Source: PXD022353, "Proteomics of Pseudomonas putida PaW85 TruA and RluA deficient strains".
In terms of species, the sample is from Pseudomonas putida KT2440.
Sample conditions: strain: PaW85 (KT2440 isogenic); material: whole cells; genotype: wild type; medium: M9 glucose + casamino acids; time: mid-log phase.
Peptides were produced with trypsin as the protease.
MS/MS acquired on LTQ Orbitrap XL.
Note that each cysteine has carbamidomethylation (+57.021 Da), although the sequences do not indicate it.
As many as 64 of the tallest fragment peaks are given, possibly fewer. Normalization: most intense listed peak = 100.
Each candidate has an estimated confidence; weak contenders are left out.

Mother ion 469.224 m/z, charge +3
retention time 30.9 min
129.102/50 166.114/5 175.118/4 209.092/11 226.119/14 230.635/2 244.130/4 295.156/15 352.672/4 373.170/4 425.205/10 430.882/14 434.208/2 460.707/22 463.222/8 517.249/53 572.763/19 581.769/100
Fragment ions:
175.118 → y1
166.114 → y2^2
230.635 → y3^2
295.156 → y4^2
352.672 → y5^2
460.707 → y7^2
517.249 → y8^2
581.769 → y9^2
430.882 → y10^3
244.130 → b2
373.170 → b3
572.763 → y9-18^2
226.119 → b2-18
463.222 → prec-18^3
Leading candidate: DKEISEDEERR
Certainty: high
Modified residues: none; Theoretical neutral mass: 1404.6481 Da; Share of listed intensity explained: 79%; Protein: Ribosome-recycling factor (frr, Q88MH7); Protein's organism: Pseudomonas putida; Neutral mass: 1404.650 Da; Stretches of unproven order: S5-E6